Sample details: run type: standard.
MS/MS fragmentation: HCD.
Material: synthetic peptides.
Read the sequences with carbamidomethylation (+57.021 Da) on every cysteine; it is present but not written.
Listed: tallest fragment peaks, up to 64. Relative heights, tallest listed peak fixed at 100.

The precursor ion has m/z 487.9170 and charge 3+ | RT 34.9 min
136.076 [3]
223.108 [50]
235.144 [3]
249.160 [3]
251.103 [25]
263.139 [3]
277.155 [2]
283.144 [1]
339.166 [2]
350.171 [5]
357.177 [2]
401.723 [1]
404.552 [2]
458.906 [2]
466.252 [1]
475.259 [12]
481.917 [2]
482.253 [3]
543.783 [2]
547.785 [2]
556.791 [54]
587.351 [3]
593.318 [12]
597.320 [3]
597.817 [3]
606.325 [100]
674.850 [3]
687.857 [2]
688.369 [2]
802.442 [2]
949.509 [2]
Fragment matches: 587.35 [y5] | 802.44 [y7] | 401.72 [y7++] | 949.51 [y8] | 475.26 [y8++] | 556.79 [y9++] | 606.33 [y10++] | 404.55 [y10+++] | 687.86 [y11++] | 458.91 [y11+++] | 251.10 [b2] | 350.17 [b3] | 466.25 [y8-H2O++] | 547.79 [y9-H2O++] | 597.32 [y10-H2O++] | 597.82 [y10-NH3++] | 223.11 [a2] | 481.92 [p-H2O+++] | 235.14 [internal YV-CO] | 263.14 [internal YV] | 136.08 [imm(Y)]
Shortlist:
- SYVYFNTPKNTK | 99%
Modified residues: none; Calculated mass: 1460.7300 Da; Share of listed intensity explained: 90%; Measured neutral mass: 1460.729 Da